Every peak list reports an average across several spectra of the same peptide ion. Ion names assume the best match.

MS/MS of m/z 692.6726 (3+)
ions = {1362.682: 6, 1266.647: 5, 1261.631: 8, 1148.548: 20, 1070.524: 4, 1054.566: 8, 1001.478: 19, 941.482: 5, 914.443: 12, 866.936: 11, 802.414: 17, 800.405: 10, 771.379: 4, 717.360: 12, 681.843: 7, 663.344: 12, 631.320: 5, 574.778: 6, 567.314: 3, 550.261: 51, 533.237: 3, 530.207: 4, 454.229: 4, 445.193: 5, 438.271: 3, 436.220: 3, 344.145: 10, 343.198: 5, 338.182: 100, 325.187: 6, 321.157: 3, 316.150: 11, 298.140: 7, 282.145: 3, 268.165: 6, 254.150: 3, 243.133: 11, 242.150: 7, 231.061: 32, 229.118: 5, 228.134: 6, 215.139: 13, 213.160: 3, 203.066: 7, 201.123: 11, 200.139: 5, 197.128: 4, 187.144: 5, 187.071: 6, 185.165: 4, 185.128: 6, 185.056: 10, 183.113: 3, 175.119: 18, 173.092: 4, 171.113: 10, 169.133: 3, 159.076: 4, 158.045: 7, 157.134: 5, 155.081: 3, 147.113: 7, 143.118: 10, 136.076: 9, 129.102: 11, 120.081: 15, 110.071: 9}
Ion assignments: 338.182 -> y(2), 550.261 -> y(4), 231.061 -> b(2), 1148.548 -> y(9), 1001.478 -> y(8), 175.119 -> y(1), 802.414 -> y(14)^2+, 120.081 -> immonium F, 215.139 -> internal TL, 914.443 -> y(7), 717.360 -> y(12)^2+, 663.344 -> y(5), 866.936 -> y(15)^2+, 243.133 -> internal IE, 201.123 -> internal DI-CO, 316.150 -> a(3), 143.118 -> internal GL-CO, 171.113 -> internal GL, 344.145 -> b(3), 800.405 -> y(6), 110.071 -> immonium H, 136.076 -> immonium Y, 1261.631 -> y(10), 681.843 -> y(11)^2+, 242.150 -> internal GLA, 203.066 -> a(2), 187.071 -> internal EG, 574.778 -> y(9)^2+, 185.128 -> internal LA, 1362.682 -> y(11), 229.118 -> internal DI, 157.134 -> internal LA-CO, 187.144 -> internal TL-CO, 343.198 -> internal GLAT, 631.320 -> y(10)^2+, 173.092 -> internal AT, 197.128 -> internal TL-H2O, 159.076 -> internal EG-CO, 530.207 -> b(5), 533.237 -> y(4)-NH3, 321.157 -> y(2)-NH3, 155.081 -> internal AT-H2O
Putative IDs:
* N[Deamidated]DIEGLATLFSNHIPDYR, 99%
Explained intensity: 80%
Bonds covered: 15 of 17
Source protein: Probable hydrolase YcaC (ycaC, P21367)
Location: 178-195
Organism: Escherichia coli
Order not fixed by the main ion series: N1-D2, P15-D16

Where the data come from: organism=Escherichia coli. Peptide fragmentation: HCD.